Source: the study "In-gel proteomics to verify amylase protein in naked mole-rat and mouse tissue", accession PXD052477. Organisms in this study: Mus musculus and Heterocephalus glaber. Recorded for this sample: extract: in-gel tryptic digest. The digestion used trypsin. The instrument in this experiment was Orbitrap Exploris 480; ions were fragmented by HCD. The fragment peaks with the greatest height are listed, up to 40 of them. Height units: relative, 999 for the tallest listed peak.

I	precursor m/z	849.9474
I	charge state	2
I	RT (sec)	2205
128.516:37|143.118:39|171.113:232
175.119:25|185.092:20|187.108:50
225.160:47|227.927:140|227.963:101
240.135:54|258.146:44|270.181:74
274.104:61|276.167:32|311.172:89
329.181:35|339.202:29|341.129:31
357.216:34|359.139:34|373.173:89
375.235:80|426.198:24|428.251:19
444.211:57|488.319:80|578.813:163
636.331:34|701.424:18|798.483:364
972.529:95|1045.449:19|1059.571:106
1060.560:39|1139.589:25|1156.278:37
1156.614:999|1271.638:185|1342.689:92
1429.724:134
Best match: VAVSADPSC(pam)PNVIVTR
Assignment confidence: 90%
Molecular formula: C72H123N21O24S
Theoretical neutral mass: 1697.8771 Da
Precursor mass error: +1.9 ppm
Explained intensity: 86%
Species: Heterocephalus glaber
Residues whose order the peaks leave open: V1-A2, N11-V12
Explained peaks: 1156.614 -> y10+, 798.483 -> y7+, 171.113 -> b2+, 1271.638 -> y11+, 578.813 -> y10++, 1429.724 -> y13+, 1059.571 -> y9+, 972.529 -> y8+, 1342.689 -> y12+, 373.173 -> int(VSAD), 311.172 -> int(PNV), 375.235 -> y3+, 488.319 -> y4+, 270.181 -> b3+, 274.104 -> int(SAD), 240.135 -> int(AVS-H2O), 187.108 -> int(VS), 258.146 -> int(AVS), 143.118 -> a2+, 329.181 -> int(AVSA), 359.139 -> int(PSC(pam)), 357.216 -> b4+, 276.167 -> y2+, 341.129 -> int(PSC(pam)-H2O), 339.202 -> b4-H2O+, 1139.589 -> y10-NH3+, 175.119 -> y1+, 185.092 -> int(PS), 428.251 -> b5+, 701.424 -> y6+